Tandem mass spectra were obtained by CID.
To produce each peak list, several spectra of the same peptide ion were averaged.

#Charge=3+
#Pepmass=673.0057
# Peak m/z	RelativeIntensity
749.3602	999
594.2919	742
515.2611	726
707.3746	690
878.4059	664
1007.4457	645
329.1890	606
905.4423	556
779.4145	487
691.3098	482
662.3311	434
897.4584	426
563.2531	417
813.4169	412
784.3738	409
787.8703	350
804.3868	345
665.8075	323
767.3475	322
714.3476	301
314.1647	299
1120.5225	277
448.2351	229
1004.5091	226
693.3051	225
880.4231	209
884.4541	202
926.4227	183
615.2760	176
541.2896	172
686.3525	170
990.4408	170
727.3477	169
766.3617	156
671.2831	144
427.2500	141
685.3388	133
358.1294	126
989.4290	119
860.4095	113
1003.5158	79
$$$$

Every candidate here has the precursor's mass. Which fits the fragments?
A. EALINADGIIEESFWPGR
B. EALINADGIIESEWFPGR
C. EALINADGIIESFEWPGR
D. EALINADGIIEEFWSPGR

A: EALINADGIIEESFWPGR.

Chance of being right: 0.99
Peak labels:
329.1890	y3
515.2611	y4
662.3311	y5
749.3602	y6
878.4059	y7
1007.4457	y8
1120.5225	y9
314.1647	b3
427.2500	b4
541.2896	b5
727.3477	b7
784.3738	b8
897.4584	b9
989.4290	y8-H2O
766.3617	b8-H2O
767.3475	b8-NH3
880.4231	b9-NH3
358.1294	int. NADG